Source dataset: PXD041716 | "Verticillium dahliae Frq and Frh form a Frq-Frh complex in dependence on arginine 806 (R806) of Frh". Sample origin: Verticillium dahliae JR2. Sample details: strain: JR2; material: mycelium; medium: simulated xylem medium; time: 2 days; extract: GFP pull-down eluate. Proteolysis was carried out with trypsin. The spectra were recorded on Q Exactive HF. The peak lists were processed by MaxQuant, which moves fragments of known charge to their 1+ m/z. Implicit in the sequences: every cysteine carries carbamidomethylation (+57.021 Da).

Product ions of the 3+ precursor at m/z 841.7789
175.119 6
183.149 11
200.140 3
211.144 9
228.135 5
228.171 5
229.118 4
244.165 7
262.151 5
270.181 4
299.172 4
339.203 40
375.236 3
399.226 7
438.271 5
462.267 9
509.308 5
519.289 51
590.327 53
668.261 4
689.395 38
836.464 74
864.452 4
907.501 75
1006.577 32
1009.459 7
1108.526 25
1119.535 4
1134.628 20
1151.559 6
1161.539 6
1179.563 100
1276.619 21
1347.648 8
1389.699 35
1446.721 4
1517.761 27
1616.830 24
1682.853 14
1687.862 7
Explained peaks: 175.119 = y1 | 262.151 = y2 | 375.236 = y3 | 462.267 = y4 | 519.289 = y5 | 590.327 = y6 | 689.395 = y7 | 836.464 = y8 | 907.501 = y9 | 1006.577 = y10 | 1134.628 = y11 | 270.181 = b3 | 399.226 = b4 | 864.452 = b8 | 1108.526 = b10 | 1179.563 = b11 | 1276.619 = b12 | 1389.699 = b13 | 1517.761 = b14 | 1616.830 = b15 | 1687.862 = b16 | 183.149 = int PI-CO | 200.140 = int QV-CO | 211.144 = int PI | 228.135 = int QV | 229.118 = int VE | 299.172 = int QVA | 339.203 = int PIQ | 438.271 = int PIQV | 509.308 = int PIQVA
ID: AVVEITNHEDAPIQVAFVAGSLSR
Confidence in the match: very high
Chemical formula: C111H179N31O36; Intensity explained: 92%; Backbone bonds with an ion: 17 of 23; Observed mass: 2522.315 Da; Order taken from the database: A1-V3, I5-H8, E9-D10